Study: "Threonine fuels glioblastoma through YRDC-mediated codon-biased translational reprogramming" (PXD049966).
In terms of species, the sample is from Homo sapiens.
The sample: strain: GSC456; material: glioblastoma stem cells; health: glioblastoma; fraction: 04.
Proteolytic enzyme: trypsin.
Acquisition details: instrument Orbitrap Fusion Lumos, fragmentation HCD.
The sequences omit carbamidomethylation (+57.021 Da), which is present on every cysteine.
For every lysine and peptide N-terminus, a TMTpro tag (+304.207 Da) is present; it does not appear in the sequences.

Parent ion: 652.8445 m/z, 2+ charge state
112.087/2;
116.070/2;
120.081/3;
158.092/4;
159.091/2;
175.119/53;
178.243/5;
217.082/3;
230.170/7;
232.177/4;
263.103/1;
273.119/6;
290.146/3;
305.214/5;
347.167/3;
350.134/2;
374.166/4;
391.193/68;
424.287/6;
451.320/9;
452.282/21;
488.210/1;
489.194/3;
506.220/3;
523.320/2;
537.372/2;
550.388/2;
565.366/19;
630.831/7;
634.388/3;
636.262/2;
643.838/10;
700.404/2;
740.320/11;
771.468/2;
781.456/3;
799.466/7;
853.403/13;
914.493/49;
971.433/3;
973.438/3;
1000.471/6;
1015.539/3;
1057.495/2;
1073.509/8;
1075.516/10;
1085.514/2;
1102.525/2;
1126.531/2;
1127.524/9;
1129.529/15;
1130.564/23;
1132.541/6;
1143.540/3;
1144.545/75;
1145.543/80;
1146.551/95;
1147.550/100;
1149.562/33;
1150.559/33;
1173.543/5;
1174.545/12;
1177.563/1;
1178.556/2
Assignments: 175.12 y(1)+ +R, 290.15 y(2)+ +D, 391.19 y(3)+ +T, 506.22 y(4)+ +D, 740.32 y(6)+ +SF, 853.40 y(7)+ +I, 452.28 b(1)+ +F, 565.37 b(2)+ +I, 799.47 b(4)+ +SF, 914.49 b(5)+ +D, 1015.54 b(6)+ +T, 1130.56 b(7)+ +D, 158.09 y(1)-NH3+, 273.12 y(2)-NH3+, 374.17 y(3)-NH3+, 488.21 y(4)-H2O+, 489.19 y(4)-NH3+, 636.26 y(5)-NH3+, 634.39 b(3)-H2O+, 781.46 b(4)-H2O+, 424.29 a(1)+, 537.37 a(2)+, 771.47 a(4)+, 643.84 precursor-H2O++, 350.13 int SFD, 112.09 imm R-NH3, 120.08 imm F, 305.21 tag ion
Top hit: FISFDTDR (prob. 0.99)
PTMs: only the fixed ones | Chemical formula: C53[13C]7H90N12[15N]2O18 | Calculated mass: 1303.6733 Da | Bond coverage: 6 of 7 | Protein match: Sorcin (SRI, P30626) | Observed mass: 1303.674 Da